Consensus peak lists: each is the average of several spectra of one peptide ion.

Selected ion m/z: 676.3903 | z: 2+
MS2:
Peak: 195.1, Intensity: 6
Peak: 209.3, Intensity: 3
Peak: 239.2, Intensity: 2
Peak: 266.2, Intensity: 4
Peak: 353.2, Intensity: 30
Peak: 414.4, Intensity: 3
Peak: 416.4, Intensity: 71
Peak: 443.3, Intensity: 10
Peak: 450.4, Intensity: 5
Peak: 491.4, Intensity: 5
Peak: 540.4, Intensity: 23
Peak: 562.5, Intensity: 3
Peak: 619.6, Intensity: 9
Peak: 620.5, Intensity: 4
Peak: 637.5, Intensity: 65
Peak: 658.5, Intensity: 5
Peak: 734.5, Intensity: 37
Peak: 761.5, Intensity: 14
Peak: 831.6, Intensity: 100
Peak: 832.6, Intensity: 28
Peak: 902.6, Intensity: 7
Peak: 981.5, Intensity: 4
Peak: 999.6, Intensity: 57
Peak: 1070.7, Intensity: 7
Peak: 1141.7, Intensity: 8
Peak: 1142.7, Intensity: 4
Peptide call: LPAAPAPPPPPQAK [near certain, 99%]
Modified residues: none
Elemental formula: C64H102N16O16
Calculated monoisotopic mass: 1350.7660 Da
Explained intensity: 91%
Backbone bonds with an ion: 9 of 13
Residues whose order the peaks leave open: L1-P2, P11-K14
Assignments: 353.2 = b4 | 416.4 = y8^2+ | 443.3 = y4 | 450.4 = b5 | 540.4 = y5 | 619.6 = y13^2+ or y6-H2O | 637.5 = y6 | 734.5 = y7 | 831.6 = y8 | 832.6 = y8 13C | 902.6 = y9 | 981.5 = y10-H2O | 999.6 = y10 | 1070.7 = y11 | 1141.7 = y12 | 1142.7 = y12 13C

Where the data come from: Species: Zea mays. Fragmentation by HCD. Fragments were measured at unit resolution, so match them within 0.5 m/z.